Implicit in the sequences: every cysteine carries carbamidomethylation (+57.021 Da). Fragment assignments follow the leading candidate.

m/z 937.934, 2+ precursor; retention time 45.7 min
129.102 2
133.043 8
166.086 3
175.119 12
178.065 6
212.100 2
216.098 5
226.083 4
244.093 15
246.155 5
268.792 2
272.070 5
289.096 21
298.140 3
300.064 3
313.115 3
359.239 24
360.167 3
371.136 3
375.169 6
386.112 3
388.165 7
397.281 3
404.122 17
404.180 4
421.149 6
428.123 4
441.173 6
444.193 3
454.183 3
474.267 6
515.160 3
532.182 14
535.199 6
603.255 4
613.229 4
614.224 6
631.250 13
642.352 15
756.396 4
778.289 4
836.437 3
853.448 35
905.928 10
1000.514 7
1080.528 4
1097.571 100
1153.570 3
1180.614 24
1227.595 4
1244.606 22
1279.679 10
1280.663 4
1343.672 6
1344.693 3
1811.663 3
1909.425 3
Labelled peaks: 175.119 y1 +R; 246.155 y2 +A; 359.239 y3 +I; 474.267 y4 +D; 642.352 y6 +PA; 756.396 y7 +N; 853.448 y8 +P; 1000.514 y9 +F; 1097.571 y10 +P; 1244.606 y11 +M[Oxidation]; 1343.672 y12 +V; 244.093 b2 +NE; 404.122 b3 +C; 532.182 b4 +Q; 631.250 b5 +V; 778.289 b6 +M[Oxidation]; 1180.614 y11-CH4SO; 1227.595 y11-NH3; 1279.679 y12-CH4SO; 226.083 b2-H2O; 386.112 b3-H2O; 515.160 b4-NH3; 613.229 b5-H2O; 614.224 b5-NH3; 216.098 a2; 603.255 a5; 905.928 precursor-CH4SO 2+; 289.096 CQ internal; 375.169 QVM[Oxidation] internal; 388.165 CQV internal; 535.199 CQVM[Oxidation] internal; 133.043 imm. C(cam)
Peptide: NECQVM[Oxidation]PFPNPADIAR
Est. probability: 50%
Lower-ranked matches: NECQVM[Oxidation]PFPNPADLAR (50%)

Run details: For digestion, trypsin was used. Instrument: Q Exactive; fragmentation: HCD.